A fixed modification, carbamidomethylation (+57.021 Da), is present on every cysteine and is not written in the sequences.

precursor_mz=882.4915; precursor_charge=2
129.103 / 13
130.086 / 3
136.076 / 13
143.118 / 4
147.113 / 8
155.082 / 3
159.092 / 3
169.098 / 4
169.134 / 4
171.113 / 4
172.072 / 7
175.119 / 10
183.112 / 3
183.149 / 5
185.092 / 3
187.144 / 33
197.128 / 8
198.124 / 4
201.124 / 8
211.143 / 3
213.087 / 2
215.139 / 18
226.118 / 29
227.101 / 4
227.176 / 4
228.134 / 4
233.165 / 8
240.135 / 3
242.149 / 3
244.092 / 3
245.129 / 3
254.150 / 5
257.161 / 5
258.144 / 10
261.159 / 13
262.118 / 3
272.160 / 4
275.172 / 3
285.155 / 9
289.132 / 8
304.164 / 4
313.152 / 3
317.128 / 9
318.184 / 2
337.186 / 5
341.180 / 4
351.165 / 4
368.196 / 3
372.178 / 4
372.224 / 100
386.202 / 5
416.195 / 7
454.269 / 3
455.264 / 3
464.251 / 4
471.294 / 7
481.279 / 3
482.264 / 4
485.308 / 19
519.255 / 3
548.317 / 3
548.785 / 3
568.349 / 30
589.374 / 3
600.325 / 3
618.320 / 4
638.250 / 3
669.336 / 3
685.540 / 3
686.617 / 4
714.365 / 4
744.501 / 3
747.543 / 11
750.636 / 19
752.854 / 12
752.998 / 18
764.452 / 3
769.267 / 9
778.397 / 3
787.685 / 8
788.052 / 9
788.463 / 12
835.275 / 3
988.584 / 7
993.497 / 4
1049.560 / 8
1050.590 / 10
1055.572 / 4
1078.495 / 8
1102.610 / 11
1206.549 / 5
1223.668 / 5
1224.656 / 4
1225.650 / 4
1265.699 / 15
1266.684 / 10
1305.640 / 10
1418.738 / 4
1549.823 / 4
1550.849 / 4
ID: TLGNLYNSLGFVIPQK - confident
Formula: C82H130N20O23 | Monoisotopic mass: 1762.9618 Da | Mass error: +3.8 ppm | Share of listed intensity explained: 42% | Cleavages seen: 11 of 15 | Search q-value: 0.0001 | From protein: Treslin (TICRR, Q7Z2Z1) | Species: Homo sapiens | Measured neutral mass: 1762.968 Da | Order taken from the database: T1-L2, S8-L9, G10-V12
Interpreted peaks: [(129.103, "y1-H2O"), (130.086, "y1-NH3"), (136.076, "immonium Y"), (147.113, "y1"), (187.144, "a2"), (197.128, "b2-H2O"), (215.139, "b2"), (254.150, "b3-H2O"), (257.161, "y2-H2O"), (258.144, "y2-NH3"), (272.160, "b3"), (275.172, "y2"), (285.155, "int LGN"), (304.164, "int GFV"), (318.184, "int LGF"), (368.196, "b4-H2O"), (372.224, "y3"), (386.202, "b4"), (481.279, "b5-H2O"), (482.264, "b5-NH3"), (485.308, "y4"), (788.463, "y7"), (988.584, "y9"), (1102.610, "y10"), (1265.699, "y11"), (1549.823, "y14")]

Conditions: Material from Homo sapiens was analysed. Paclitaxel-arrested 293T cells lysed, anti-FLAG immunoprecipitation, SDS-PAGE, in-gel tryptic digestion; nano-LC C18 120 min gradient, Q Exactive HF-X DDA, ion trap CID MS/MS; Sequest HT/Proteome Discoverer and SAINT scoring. Recorded for this sample: strain: HEK293T; material: cells; treatment: paclitaxel (mitotic arrest); time: mitosis; medium: DMEM with 10% fetal bovine serum; extract: anti-FLAG immunoprecipitation, in-gel digest. enzyme=trypsin. Fragmentation = HCD.